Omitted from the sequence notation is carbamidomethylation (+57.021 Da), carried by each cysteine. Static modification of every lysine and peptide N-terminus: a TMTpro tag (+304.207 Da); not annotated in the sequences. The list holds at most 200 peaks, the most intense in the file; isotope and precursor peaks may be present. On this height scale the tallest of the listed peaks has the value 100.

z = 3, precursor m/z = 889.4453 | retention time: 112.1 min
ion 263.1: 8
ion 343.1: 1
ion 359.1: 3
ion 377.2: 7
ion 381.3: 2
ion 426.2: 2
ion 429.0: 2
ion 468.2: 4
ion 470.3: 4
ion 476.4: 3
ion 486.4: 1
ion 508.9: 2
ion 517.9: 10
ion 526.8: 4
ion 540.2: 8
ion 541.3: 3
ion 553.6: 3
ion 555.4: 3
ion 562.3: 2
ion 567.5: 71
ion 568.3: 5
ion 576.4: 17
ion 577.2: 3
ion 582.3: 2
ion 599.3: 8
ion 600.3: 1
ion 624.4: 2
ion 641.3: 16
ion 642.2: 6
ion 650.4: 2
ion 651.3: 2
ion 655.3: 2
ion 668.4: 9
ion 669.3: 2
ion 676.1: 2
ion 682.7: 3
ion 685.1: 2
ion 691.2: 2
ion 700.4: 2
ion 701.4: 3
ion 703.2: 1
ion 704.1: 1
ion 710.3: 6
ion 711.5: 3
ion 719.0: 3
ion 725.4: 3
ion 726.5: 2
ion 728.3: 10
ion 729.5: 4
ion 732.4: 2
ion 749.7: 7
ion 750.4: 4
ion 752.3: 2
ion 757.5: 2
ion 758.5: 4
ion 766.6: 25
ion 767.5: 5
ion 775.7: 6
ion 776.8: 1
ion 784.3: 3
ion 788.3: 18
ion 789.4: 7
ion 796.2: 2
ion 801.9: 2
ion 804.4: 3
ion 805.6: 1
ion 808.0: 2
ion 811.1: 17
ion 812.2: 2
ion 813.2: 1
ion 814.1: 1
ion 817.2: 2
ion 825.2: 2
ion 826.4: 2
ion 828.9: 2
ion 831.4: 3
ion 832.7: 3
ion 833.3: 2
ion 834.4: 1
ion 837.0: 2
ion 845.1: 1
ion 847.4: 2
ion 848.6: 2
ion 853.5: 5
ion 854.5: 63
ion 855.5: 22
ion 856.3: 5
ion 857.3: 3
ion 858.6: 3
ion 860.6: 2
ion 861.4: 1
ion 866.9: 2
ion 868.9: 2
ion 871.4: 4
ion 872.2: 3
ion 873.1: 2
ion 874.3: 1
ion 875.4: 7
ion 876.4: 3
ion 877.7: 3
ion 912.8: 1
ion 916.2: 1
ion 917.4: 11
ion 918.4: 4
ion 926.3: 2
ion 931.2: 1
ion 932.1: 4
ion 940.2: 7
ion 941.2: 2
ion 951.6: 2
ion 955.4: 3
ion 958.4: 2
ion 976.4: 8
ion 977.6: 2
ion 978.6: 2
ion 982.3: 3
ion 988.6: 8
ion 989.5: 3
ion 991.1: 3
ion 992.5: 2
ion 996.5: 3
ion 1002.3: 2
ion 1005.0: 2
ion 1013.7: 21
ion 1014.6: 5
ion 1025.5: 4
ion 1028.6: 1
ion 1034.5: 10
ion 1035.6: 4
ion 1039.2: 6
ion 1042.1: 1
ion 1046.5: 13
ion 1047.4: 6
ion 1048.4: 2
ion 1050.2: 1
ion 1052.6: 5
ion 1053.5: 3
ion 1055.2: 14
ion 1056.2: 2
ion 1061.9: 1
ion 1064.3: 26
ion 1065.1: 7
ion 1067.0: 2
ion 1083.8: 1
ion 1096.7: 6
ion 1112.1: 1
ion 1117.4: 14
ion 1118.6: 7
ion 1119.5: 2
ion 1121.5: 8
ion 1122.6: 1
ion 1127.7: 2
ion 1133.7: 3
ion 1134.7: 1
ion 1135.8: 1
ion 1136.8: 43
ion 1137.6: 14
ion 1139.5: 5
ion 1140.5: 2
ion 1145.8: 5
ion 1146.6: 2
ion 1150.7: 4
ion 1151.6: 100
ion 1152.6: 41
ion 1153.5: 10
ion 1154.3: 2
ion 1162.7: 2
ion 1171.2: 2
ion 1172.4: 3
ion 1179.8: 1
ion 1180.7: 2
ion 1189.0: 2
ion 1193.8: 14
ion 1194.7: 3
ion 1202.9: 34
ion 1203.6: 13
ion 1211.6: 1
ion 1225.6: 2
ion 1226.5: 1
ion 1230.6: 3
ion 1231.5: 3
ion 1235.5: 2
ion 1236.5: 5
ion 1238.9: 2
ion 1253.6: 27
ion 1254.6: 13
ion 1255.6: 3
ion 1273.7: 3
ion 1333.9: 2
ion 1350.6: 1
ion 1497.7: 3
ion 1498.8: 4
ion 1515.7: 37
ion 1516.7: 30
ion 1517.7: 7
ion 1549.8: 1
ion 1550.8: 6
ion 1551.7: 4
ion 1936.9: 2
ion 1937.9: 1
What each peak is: 263.1 [y(2)+], 377.2 [y(3)+], 468.2 [b(1)+], 540.2 [y(4)+], 541.3 [y(4)+ 13C], 555.4 [b(2)+], 576.4 [b(8)++], 641.3 [y(5)+], 642.2 [y(5)+ 13C], 668.4 [b(3)+ or b(10)++], 719.0 [b(11)++], 725.4 [b(4)+], 726.5 [b(4)+ 13C], 766.6 [b(12)-H2O++], 788.3 [y(6)+], 789.4 [y(6)+ 13C], 811.1 [b(13)++], 854.5 [b(5)+], 855.5 [b(5)+ 13C], 875.4 [b(14)++], 917.4 [y(7)+], 918.4 [y(7)+ 13C], 951.6 [b(6)+], 1013.7 [b(16)++], 1034.5 [b(7)-H2O+], 1035.6 [b(7)-H2O+ 13C], 1046.5 [y(8)+], 1047.4 [y(8)+ 13C], 1052.6 [b(7)+], 1053.5 [b(7)+ 13C], 1055.2 [b(17)-H2O++], 1064.3 [b(17)++], 1117.4 [y(9)+], 1118.6 [y(9)+ 13C], 1136.8 [b(18)-H2O++], 1151.6 [b(8)+], 1152.6 [b(8)+ 13C], 1193.8 [b(19)-H2O++], 1202.9 [b(19)++], 1230.6 [y(10)+], 1231.5 [y(10)+ 13C], 1497.7 [y(13)-H2O+], 1515.7 [y(13)+], 1516.7 [y(13)+ 13C]
Peptide: YSIGEPTVPSTLAEEFTYNPF [near certain, 99%]
Elemental formula: C118[13C]7H181N23[15N]2O39; Monoisotopic mass: 2665.3124 Da; Explained intensity: 55%; Bonds covered: 16 of 20; Order not fixed by the main ion series: I3-G4, P9-T11, P20-F21

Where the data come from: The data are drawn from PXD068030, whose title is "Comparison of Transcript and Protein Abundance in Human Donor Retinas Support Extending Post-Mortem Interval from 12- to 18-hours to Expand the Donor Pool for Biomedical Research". Sampled organism(s): Homo sapiens. Sample details: material: retina (macular punch inferior to fovea); mixed in multiplex: post-mortem interval 12 h and 18 h, 7 donors; fraction: high pH fraction 25% acetonitrile. Proteins were subjected to digestion with trypsin. Acquisition: CID on Orbitrap Eclipse. Fragment m/z values are accurate only to about 0.5.